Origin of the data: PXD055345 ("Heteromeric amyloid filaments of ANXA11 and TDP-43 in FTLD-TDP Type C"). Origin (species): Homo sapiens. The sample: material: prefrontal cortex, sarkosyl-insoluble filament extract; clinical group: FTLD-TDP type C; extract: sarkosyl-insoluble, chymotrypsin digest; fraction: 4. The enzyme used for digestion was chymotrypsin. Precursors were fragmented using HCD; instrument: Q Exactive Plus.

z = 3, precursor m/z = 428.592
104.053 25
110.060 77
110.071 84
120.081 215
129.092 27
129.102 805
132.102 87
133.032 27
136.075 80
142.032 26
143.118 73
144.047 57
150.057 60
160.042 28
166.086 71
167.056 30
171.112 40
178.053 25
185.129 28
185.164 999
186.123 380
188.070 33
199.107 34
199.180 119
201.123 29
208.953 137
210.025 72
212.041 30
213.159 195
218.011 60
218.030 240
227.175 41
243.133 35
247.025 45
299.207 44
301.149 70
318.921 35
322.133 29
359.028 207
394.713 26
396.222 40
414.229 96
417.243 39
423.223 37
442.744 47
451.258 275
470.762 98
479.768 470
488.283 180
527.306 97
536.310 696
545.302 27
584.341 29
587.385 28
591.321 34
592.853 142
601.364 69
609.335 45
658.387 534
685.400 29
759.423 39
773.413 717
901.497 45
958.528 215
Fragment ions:
132.102  y1
143.118  int(LG-CO)
171.112  int(LG)
185.129  int(LA)
185.164  a2
186.123  int(GK)
199.180  int(IL-CO)
213.159  b2
227.175  int(IL)
243.133  y2-H2O
299.207  int(LGK)
301.149  int(GKD)
417.243  y3
442.744  y8-NH3(2+)
451.258  y8(2+)
470.762  y9-H2O(2+)
479.768  y9(2+)
488.283  y4
527.306  y10-H2O(2+)
536.310  y10(2+)
584.341  y5-NH3
592.853  y11(2+)
601.364  y5
658.387  y6
773.413  y7
958.528  y9
Best match: VILGKDGLAREL - secure
Protein: Rho GTPase-activating protein 35 (ARHGAP35, Q9NRY4) | Species: Homo sapiens